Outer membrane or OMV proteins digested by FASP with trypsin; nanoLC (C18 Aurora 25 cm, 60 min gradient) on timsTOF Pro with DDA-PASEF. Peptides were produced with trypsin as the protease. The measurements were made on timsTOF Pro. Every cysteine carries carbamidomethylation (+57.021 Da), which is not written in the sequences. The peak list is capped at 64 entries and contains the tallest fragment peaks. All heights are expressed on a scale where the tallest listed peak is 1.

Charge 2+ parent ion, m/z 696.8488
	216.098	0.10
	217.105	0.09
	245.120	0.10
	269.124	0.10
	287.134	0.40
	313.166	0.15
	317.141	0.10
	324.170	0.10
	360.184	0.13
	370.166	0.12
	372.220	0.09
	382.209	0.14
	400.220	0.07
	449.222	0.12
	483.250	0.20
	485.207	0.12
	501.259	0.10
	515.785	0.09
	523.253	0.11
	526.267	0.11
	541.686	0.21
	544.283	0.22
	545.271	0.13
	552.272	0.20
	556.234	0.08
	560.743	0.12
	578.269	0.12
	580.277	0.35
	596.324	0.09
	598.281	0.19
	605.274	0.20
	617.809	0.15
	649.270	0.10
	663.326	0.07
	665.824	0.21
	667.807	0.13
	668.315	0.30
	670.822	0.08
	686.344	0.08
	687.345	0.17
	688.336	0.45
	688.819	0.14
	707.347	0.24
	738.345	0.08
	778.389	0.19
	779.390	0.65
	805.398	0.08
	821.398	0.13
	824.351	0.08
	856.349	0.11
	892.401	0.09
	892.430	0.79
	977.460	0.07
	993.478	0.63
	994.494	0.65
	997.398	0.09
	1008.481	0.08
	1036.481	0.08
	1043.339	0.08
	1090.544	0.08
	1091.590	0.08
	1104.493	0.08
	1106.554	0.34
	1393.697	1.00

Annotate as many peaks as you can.
544.283 y5; 707.347 y6; 778.389 y7; 892.430 y8; 993.478 y9; 1106.554 y10; 617.809 y12 2+; 216.098 b3; 287.134 b4; 400.220 b5; 501.259 b6; 686.344 b8; 526.267 y5-H2O; 545.271 y10-NH3 2+; 269.124 b4-H2O; 382.209 b5-H2O; 483.250 b6-H2O; 598.281 b7-NH3; 1104.493 b12-NH3; 688.336 prec-NH3 2+

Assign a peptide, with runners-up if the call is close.
TGGAITNAYTNGPR - almost certain, 99%